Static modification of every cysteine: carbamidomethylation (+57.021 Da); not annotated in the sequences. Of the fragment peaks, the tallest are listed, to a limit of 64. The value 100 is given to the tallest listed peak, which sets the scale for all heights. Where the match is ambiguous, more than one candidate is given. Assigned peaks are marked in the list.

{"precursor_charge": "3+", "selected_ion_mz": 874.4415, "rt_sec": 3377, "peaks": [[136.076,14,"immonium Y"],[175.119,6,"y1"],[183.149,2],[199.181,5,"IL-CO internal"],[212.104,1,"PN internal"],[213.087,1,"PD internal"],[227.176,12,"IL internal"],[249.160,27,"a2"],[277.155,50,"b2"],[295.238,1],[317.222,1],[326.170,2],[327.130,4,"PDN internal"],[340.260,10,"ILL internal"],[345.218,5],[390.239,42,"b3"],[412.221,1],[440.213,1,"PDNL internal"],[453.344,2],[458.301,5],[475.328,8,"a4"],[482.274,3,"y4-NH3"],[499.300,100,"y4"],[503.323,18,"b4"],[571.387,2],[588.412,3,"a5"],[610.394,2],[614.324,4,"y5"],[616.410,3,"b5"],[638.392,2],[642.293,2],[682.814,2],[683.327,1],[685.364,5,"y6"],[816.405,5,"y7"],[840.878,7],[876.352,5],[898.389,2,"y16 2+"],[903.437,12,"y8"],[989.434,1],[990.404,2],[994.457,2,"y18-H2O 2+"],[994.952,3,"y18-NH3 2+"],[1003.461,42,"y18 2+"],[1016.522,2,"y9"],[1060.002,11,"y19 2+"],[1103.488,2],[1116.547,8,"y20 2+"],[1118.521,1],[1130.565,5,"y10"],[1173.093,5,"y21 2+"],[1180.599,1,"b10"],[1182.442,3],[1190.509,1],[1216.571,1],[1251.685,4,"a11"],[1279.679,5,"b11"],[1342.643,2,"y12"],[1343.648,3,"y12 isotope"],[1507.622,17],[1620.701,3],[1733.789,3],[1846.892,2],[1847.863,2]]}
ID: LYILLPLDCGVPDNLSMADPNIR, carrying a sodium ion in place of a proton (+21.982 Da) at an undetermined site [probable]
From protein: Stimulator of interferon genes protein (STING1, Q86WV6)

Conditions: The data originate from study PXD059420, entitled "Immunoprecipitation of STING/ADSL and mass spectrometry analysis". Taxonomy: Homo sapiens. Recorded for this sample: strain: BT-549; material: cells; genotype: Flag-STING expression; treatment: anti-Flag immunoprecipitation. enzyme=trypsin. Spectra were recorded on LTQ Orbitrap Elite using HCD fragmentation.